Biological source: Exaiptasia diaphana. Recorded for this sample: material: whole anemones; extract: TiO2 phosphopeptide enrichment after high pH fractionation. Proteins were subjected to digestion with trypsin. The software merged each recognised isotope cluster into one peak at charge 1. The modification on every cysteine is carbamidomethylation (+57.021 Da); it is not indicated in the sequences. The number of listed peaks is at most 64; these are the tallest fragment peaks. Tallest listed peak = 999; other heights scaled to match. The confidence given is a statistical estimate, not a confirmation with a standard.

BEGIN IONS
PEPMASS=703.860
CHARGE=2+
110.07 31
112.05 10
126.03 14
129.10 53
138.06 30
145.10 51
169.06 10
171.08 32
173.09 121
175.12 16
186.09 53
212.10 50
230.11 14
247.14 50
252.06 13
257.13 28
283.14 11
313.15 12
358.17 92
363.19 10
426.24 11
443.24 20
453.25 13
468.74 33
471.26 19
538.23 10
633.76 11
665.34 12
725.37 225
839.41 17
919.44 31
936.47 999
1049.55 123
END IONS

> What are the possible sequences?
#1 TAGQLPNPGQGPNR, 0.99

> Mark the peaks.
145.10 a2, 173.09 b2, 175.12 y1, 186.09 internal-GQ, 212.10 b3-H2O, 230.11 b3, 257.13 internal-AGQ, 283.14 internal-PGQ, 358.17 b4, 363.19 y7++, 443.24 y4, 453.25 b5-H2O, 468.74 y9++, 471.26 b5, 725.37 y7, 839.41 y8, 919.44 y9-NH3, 936.47 y9, 1049.55 y10

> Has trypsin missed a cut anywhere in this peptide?
Zero missed sites.

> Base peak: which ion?
The annotation at m/z 936.47 is y9, which stands for the last 9 residues (PNPGQGPNR), charge 1+.

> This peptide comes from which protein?
Vitellogenin (A0A913YHD6), residues 1083 to 1096.

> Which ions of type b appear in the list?
b2, b3, b4 and b5.